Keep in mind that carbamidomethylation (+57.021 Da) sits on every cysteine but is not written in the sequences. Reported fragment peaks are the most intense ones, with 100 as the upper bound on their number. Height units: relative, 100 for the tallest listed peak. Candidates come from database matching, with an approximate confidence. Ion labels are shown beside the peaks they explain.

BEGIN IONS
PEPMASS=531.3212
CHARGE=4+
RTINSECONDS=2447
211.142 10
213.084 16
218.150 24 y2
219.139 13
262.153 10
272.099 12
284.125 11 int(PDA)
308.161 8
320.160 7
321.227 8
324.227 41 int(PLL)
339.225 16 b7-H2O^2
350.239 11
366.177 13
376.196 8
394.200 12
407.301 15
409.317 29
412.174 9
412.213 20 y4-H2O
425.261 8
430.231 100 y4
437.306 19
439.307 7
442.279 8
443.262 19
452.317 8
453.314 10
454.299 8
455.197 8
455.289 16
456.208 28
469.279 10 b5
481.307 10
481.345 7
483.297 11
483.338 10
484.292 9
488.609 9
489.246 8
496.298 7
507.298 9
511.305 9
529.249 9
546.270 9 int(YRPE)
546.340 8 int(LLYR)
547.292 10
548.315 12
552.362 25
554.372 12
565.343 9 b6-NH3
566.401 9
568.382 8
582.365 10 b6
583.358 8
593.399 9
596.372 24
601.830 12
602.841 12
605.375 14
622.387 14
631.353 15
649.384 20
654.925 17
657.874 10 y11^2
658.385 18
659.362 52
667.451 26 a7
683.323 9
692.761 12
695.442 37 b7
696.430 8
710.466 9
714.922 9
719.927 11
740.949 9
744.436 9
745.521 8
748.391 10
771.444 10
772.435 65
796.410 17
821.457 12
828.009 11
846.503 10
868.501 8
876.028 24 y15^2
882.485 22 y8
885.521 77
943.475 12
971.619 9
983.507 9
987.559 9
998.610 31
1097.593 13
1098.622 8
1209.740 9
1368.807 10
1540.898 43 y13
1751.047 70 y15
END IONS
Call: VSGKPLLLLYRPEILPDAK
Probability: 0.90
PTMs: none | Molecular formula: C100H168N24O26 | Monoisotopic mass: 2121.2562 Da | Explained intensity: 30% | From protein: Glycosyltransferase family 99 protein WbsX (CCNA_00669, A0A0H3C4C1) | Position in protein: 375-393 | Protein's organism: Caulobacter vibrioides | Measured neutral mass: 2121.256 Da | Order taken from the database: V1-K4, L9-R11, P12-L15, P16-D17, A18-K19

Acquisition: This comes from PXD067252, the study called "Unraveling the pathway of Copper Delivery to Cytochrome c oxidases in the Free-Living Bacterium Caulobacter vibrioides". In terms of species, the sample is from Caulobacter vibrioides NA1000. Protein cleavage by trypsin. Acquired on timsTOF Pro.